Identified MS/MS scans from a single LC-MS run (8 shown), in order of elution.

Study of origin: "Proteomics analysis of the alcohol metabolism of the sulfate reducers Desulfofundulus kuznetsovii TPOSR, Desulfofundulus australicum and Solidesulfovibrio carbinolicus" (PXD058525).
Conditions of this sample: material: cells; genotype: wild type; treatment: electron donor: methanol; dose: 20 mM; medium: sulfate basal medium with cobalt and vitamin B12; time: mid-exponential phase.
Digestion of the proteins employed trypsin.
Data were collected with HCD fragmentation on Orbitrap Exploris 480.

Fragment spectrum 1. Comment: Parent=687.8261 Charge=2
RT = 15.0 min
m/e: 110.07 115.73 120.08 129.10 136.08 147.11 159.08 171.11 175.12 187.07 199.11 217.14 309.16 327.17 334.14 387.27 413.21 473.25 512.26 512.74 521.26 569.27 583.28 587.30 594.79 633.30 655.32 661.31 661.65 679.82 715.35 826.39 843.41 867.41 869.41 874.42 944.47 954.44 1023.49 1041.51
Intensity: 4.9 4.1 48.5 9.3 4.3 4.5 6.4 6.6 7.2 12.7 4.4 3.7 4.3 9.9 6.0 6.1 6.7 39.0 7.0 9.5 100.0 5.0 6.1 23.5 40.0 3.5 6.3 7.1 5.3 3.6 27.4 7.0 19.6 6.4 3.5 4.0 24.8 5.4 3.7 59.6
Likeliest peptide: GEFPTQQNPGSGR, high
Error: +3.8 ppm
Share of listed intensity explained: 84%
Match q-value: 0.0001
Residues the ladder does not order: G1-E2, P9-G12
Peaks accounted for: 120.08 is imm. F | 159.08 is a2 | 171.11 is internal PT-CO | 175.12 is y1 | 187.07 is b2 | 199.11 is internal PT | 309.16 is internal PTQ-H2O | 327.17 is internal PTQ | 334.14 is b3 | 413.21 is y8-H2O²⁺ | 473.25 is y5 | 512.26 is y10-H2O²⁺ | 512.74 is y10-NH3²⁺ | 521.26 is y10²⁺ | 569.27 is y6-H2O | 587.30 is y6 | 594.79 is y11²⁺ | 715.35 is y7 | 826.39 is y8-NH3 | 843.41 is y8 | 944.47 is y9 | 1023.49 is y10-H2O | 1041.51 is y10

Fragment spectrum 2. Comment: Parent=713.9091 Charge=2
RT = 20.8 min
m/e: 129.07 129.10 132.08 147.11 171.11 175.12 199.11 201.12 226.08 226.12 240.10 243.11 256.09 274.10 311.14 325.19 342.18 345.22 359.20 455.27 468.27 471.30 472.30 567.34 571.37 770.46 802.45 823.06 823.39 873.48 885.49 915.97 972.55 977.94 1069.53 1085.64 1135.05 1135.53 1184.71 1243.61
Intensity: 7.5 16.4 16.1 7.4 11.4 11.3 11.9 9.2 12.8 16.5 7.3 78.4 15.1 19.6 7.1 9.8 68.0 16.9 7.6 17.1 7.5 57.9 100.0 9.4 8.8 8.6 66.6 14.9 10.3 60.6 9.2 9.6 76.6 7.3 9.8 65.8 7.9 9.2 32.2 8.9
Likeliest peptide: NQVIVAPTTAAVSR, fairly high
Error: +6.8 ppm
Share of listed intensity explained: 54%
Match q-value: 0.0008
Residues the ladder does not order: N1-Q2, P7-S13
Peaks accounted for: 171.11 is internal VA | 175.12 is y1 | 199.11 is internal PT | 226.08 is b2-NH3 | 243.11 is b2 | 342.18 is b3 | 455.27 is b4 | 802.45 is y8 | 873.48 is y9 | 972.55 is y10 | 1085.64 is y11 | 1184.71 is y12

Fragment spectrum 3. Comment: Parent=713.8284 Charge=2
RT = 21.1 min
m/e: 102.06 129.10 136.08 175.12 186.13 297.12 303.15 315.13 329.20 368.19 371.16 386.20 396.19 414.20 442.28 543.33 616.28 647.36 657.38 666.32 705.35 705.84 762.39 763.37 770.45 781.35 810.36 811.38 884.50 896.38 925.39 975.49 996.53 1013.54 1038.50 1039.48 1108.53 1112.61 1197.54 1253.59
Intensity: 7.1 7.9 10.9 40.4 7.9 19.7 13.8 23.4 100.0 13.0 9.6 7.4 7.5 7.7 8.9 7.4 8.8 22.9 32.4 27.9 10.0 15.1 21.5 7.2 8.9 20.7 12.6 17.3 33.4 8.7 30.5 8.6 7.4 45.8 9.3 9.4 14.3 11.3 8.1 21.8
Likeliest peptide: ETGTIDYDEVER, fairly high
Error: +11.4 ppm
Share of listed intensity explained: 17%
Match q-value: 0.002
Residues the ladder does not order: E1-I5, Y7-E11
Peaks accounted for: 102.06 is a1 | 136.08 is imm. Y | 175.12 is y1 | 371.16 is b4-H2O | 386.20 is y3-NH3 | 810.36 is y6 | 925.39 is y7
Probably mixed in: EANVENINTIPGR [z=2] - 315.13 is b3 | 329.20 is y3 | 414.20 is b4 | 884.50 is y8 | 1013.54 is y9 | 1112.61 is y10

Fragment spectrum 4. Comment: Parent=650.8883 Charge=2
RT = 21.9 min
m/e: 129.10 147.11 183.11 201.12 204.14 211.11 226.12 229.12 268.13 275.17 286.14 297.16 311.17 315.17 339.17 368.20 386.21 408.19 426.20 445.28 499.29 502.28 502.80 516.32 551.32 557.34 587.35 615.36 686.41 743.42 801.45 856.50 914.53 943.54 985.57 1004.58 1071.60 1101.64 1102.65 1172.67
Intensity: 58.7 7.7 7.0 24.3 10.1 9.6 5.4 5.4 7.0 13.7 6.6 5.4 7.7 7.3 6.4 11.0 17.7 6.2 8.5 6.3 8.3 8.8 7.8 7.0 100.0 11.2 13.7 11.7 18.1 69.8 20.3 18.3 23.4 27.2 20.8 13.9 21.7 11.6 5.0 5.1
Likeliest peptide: KAPPTLIFSQAK, fairly high
Error: +5.4 ppm
Share of listed intensity explained: 36%
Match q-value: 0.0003
Residues the ladder does not order: P4-A11
Peaks accounted for: 129.10 is y1-H2O | 147.11 is y1 | 183.11 is b2-NH3 | 201.12 is y2-NH3 | 502.80 is y9²⁺ | 551.32 is y10²⁺ | 1004.58 is y9 | 1101.64 is y10 | 1172.67 is y11
Probably mixed in: ADKALDVAAGIAGK [z=2] - 204.14 is y2 | 275.17 is y3 | 315.17 is b3 | 386.21 is b4 | 445.28 is y5 | 499.29 is b5 | 516.32 is y6 | 587.35 is y7 | 801.45 is y9 | 914.53 is y10 | 985.57 is y11

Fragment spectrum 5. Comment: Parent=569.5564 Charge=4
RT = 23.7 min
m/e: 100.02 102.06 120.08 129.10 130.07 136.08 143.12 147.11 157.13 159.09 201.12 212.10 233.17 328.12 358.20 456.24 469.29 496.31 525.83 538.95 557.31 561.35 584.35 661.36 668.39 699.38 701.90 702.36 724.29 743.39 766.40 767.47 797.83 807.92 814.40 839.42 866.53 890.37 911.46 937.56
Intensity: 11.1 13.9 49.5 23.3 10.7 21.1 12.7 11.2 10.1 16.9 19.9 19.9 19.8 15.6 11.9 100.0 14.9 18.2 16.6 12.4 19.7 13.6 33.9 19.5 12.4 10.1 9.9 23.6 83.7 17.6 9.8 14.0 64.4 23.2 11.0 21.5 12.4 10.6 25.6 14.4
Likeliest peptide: TKTDM[Oxidation]TAFNQALAVGRPPNVK, fairly high
Error: +7.7 ppm
Share of listed intensity explained: 18%
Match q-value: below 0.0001
Residues the ladder does not order: T1-Q10, V14-V20
Peaks accounted for: 120.08 is imm. F | 129.10 is y1-H2O | 147.11 is y1 | 469.29 is y9²⁺ | 525.83 is y10²⁺ | 561.35 is y11²⁺ | 866.53 is y8 | 937.56 is y9

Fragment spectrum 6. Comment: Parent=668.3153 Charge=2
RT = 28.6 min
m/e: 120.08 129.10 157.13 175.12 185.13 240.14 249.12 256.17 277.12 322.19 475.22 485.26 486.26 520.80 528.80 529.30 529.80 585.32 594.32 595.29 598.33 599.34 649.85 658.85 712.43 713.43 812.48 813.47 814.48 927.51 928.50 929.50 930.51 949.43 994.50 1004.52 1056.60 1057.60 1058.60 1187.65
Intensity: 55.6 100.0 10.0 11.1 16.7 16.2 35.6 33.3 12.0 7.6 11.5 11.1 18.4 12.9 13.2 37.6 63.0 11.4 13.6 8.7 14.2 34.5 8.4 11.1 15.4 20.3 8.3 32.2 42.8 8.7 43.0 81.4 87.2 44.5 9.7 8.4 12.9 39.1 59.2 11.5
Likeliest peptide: ALAMPGFAADEDK, fairly high
Error: -1.2 ppm
Share of listed intensity explained: 25%
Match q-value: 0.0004
Residues the ladder does not order: A1-L2, P5-K13
Peaks accounted for: 120.08 is imm. F | 129.10 is y1-H2O | 157.13 is a2 | 185.13 is b2 | 256.17 is b3 | 475.22 is y9²⁺ | 949.43 is y9

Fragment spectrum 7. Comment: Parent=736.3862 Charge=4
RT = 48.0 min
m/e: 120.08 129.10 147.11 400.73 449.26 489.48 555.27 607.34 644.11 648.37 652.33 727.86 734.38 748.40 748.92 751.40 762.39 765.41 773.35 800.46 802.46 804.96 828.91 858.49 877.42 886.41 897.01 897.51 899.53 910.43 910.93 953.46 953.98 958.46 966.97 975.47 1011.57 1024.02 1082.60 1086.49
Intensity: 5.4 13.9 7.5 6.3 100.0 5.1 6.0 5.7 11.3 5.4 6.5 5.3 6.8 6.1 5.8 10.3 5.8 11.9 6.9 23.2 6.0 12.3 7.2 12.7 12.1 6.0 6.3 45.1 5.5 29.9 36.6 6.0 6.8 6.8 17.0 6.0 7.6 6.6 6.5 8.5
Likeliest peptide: FEKDTILYFREMMDLLPPAESGIVK, fairly high
Error: +6.4 ppm
Share of listed intensity explained: 59%
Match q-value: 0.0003
Residues the ladder does not order: F1-I6, L7-D14, P18-V24
Peaks accounted for: 120.08 is imm. F | 129.10 is y1-H2O | 147.11 is y1 | 400.73 is y8²⁺ | 449.26 is y9²⁺ | 734.38 is b6 | 800.46 is y8 | 897.51 is y9 | 910.43 is b14²⁺ | 910.93 is b14²⁺ 13C | 958.46 is b15-NH3²⁺ | 966.97 is b15²⁺

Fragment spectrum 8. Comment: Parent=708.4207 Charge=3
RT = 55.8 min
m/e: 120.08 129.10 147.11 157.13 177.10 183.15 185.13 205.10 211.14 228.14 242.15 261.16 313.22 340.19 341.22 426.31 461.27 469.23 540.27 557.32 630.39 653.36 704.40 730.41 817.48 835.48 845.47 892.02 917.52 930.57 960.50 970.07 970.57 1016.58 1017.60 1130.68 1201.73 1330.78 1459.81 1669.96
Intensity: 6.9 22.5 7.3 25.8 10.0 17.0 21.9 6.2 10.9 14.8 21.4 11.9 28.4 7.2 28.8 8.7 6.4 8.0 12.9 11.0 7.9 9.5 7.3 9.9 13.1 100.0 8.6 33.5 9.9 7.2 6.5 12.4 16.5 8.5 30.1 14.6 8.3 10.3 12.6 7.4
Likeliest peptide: LAGVLPIEEAISLLKDSINK, high
Error: +7.2 ppm
Share of listed intensity explained: 86%
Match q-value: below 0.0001
Residues the ladder does not order: L1-A2, P6-I7, K15-D16, S17-I18
Peaks accounted for: 129.10 is y1-H2O | 147.11 is y1 | 157.13 is a2 | 183.15 is internal LP-CO | 185.13 is b2 | 211.14 is internal LP | 228.14 is internal IN | 242.15 is b3 | 261.16 is y2 | 313.22 is a4 | 340.19 is internal PIE | 341.22 is b4 | 461.27 is y4 | 469.23 is internal PIEE | 540.27 is internal PIEEA | 653.36 is internal PIEEAI | 704.40 is y6 | 730.41 is y13²⁺ | 817.48 is y7 | 835.48 is y15²⁺ | 892.02 is y16²⁺ | 930.57 is y8 | 970.07 is y18²⁺ | 970.57 is y18²⁺ 13C | 1017.60 is y9 | 1130.68 is y10 | 1201.73 is y11 | 1330.78 is y12 | 1459.81 is y13 | 1669.96 is y15